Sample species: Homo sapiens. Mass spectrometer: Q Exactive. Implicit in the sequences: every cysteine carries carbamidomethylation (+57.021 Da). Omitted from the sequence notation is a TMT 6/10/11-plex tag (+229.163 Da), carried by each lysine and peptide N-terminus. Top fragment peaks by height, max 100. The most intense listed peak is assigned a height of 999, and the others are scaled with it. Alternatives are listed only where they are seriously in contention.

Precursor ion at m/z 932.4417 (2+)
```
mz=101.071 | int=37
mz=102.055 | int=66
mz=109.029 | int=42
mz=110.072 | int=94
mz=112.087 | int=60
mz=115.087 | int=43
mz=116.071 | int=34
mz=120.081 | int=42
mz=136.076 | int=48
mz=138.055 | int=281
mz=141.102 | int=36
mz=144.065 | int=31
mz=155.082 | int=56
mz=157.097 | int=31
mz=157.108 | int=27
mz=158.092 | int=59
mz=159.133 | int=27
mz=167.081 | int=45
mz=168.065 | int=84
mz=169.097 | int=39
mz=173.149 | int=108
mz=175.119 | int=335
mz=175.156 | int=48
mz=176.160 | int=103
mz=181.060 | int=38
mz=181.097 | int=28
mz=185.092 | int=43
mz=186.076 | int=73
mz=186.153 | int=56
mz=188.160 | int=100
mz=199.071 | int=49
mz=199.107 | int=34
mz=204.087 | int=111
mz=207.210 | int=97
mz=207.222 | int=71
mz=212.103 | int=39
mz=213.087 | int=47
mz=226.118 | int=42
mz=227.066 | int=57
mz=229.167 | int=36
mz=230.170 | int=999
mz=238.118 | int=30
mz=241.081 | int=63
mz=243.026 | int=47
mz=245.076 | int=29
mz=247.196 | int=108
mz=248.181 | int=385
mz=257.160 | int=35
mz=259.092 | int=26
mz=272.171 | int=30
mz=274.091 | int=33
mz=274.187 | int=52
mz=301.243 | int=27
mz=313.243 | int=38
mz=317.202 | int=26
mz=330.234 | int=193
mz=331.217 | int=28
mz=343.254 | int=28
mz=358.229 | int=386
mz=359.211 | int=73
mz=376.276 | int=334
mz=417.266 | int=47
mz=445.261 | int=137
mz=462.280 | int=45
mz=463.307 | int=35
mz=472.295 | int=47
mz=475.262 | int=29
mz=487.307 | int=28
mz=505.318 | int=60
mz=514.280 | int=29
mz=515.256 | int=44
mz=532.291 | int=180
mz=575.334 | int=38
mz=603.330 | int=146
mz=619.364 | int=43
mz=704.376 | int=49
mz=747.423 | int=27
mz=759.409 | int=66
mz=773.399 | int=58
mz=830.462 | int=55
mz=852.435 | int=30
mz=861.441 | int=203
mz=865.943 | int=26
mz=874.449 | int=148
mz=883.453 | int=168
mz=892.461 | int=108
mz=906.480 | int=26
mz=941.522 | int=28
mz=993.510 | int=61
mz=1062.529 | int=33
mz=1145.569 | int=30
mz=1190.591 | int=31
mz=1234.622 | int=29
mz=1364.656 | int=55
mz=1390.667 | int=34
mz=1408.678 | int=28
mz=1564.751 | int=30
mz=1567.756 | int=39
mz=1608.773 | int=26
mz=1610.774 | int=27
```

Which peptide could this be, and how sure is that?
QSSATS(ph)SFGGLGGGSVR
Confidence: strong, 95%

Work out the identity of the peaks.
| m/z | ion |
|---|---|
| 101.071 | imm Q |
| 112.087 | imm R-NH3 |
| 120.081 | imm F |
| 157.108 | y1-H2O |
| 158.092 | y1-NH3 |
| 175.119 | y1 |
| 230.170 | cleaved tag |
| 257.160 | y2-NH3 |
| 274.187 | y2 |
| 330.234 | a1 |
| 358.229 | b1 |
| 417.266 | a2 |
| 445.261 | b2 |
| 475.262 | y5 |
| 514.280 | b3-H2O |
| 532.291 | b3 |
| 575.334 | a4 |
| 603.330 | b4 |
| 704.376 | b5 |
| 759.409 | y9 |
| 773.399 | b6-H3PO4 |
| 883.453 | precursor-H3PO4^2 |
| 906.480 | y10 |
| 993.510 | y11 |
| 1062.529 | y12-H3PO4 |
| 1234.622 | b11-H3PO4 |
| 1408.678 | y16-H3PO4 |

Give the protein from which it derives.
Keratin, type I cytoskeletal 19 (KRT19, P08727), residues 8 to 24.